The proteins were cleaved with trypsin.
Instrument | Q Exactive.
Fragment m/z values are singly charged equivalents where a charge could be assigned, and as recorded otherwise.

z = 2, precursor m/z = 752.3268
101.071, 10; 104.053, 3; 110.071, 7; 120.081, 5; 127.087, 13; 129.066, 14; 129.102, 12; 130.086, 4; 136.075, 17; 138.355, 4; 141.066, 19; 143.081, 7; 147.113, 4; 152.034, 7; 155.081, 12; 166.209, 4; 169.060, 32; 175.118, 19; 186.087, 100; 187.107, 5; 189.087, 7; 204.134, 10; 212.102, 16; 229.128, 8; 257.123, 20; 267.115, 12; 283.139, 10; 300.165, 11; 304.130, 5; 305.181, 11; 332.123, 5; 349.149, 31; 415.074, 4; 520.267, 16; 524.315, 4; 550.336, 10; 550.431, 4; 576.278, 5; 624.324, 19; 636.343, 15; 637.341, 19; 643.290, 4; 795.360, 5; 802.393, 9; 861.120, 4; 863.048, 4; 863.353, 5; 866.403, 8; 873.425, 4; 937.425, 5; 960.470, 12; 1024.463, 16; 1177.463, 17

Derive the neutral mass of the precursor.
The value is 1502.639 Da, the product of (m/z − 1.00728) and 2.

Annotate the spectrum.
147.11: y1
204.13: y2
305.18: y3
520.27: y5
795.36: y7
866.40: y8
937.43: y9
1024.46: y10
186.09: b2
349.15: b3
129.10: y1-H2O
130.09: y1-NH3
187.11: y2-NH3
960.47: y10-CH4SO
169.06: b2-NH3
332.12: b3-NH3
143.08: AA internal
101.07: imm. Q
104.05: imm. M
136.08: imm. Y

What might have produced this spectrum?
GQYMSAAM(+15.99)QSQTGK (confidence 90%)

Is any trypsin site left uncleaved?
None.

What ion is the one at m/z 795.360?
The peak at m/z 795.360 comes from y7, that is, the last 7 residues (MQSQTGK), charge 1+.